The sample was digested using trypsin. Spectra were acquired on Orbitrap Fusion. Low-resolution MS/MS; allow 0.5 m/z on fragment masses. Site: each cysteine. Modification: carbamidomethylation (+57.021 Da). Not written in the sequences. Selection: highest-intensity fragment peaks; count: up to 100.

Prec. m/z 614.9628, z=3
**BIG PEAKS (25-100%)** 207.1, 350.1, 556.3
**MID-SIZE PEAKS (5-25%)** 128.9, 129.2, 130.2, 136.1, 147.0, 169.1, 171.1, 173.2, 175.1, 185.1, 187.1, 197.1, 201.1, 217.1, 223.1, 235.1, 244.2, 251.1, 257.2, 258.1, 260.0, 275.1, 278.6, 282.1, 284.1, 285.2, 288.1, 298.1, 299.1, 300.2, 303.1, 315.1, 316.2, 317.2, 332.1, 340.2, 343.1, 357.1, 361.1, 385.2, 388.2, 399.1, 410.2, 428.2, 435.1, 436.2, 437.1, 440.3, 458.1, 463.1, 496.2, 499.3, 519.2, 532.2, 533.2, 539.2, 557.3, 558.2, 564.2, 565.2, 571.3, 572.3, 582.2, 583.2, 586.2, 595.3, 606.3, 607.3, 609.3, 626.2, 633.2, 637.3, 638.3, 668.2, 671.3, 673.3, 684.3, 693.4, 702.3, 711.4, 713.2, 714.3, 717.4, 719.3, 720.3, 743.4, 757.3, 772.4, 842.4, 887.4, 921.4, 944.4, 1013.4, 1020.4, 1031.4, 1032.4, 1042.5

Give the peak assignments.
147.0 = y1 +K | 275.1 = y2 +Q | 388.2 = y3 +I | 556.3 = y5 +PA | 278.6 = y5 2+ | 671.3 = y6 +D | 772.4 = y7 +T | 887.4 = y8 +D | 944.4 = y9 +G | 1031.4 = y10 +S | 235.1 = b2 +SF | 350.1 = b3 +D | 463.1 = b4 +I | 713.2 = b6 +SY | 258.1 = y2-NH3 | 539.2 = y5-NH3 | 217.1 = b2-H2O | 332.1 = b3-H2O | 532.2 = b5-H2O | 207.1 = a2 | 136.1 = imm(Y) | 557.3 = y5 isotope | 1032.4 = y10 isotope

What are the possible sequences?
SFDISYVSGDTDPAIQK, very high

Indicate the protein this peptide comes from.
Glycine amidinotransferase (Tery_3130, Q10ZR4), residues 174 to 190.

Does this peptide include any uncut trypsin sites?
It has none.